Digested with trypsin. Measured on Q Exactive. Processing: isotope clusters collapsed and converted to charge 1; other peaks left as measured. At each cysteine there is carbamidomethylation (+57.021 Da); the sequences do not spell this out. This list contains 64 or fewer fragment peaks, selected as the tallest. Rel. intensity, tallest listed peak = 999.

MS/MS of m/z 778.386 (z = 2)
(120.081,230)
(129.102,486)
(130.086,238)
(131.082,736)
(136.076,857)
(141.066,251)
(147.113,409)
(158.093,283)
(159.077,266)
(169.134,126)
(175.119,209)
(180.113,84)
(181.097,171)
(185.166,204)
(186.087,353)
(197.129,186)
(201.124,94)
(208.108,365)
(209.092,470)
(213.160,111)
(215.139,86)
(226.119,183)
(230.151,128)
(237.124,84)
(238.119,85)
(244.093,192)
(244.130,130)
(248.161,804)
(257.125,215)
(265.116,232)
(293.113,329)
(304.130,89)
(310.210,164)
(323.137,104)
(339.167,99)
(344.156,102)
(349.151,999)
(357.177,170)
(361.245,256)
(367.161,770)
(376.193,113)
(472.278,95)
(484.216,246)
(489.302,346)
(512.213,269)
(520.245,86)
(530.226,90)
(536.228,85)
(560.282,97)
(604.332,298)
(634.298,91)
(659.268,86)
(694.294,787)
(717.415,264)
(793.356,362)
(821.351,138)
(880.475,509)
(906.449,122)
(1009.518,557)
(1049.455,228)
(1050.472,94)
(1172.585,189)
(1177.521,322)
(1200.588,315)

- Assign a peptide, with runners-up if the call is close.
  QPGTYEYLDQITK
Match confidence: almost certain

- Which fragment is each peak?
  136.08 imm. Y, 248.16 y2, 367.16 b4-NH3, 131.08 internal GT-CO, 1009.52 y8, 880.48 y7, 129.10 y1-H2O, 209.09 b2-NH3, 147.11 y1, 208.11 b2-H2O, 489.30 y4, 293.11 internal YE, 1177.52 b10-H2O, 604.33 y5, 159.08 internal GT, 717.42 y6, 361.25 y3, 141.07 internal GT-H2O, 130.09 y1-NH3, 265.12 internal TY, 1049.46 b9-H2O, 244.09 internal DQ, 1172.59 y9, 197.13 internal IT-H2O, 226.12 b2, 357.18 internal LDQ, 821.35 b7-H2O, 230.15 y2-H2O, 472.28 y4-NH3, 530.23 b5-NH3, 215.14 internal IT, 659.27 b6-NH3, 237.12 internal TY-CO

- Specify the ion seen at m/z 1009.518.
  m/z 1009.518 = y8; the last 8 residues (EYLDQITK), charge 1+.

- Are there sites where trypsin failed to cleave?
  No site was missed.

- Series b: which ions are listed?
  b2.

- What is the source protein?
  Glutamate-1-semialdehyde 2,1-aminomutase (hemL, Q31QJ2), residues 325 to 337 (not unique: other genes encoding it, 1).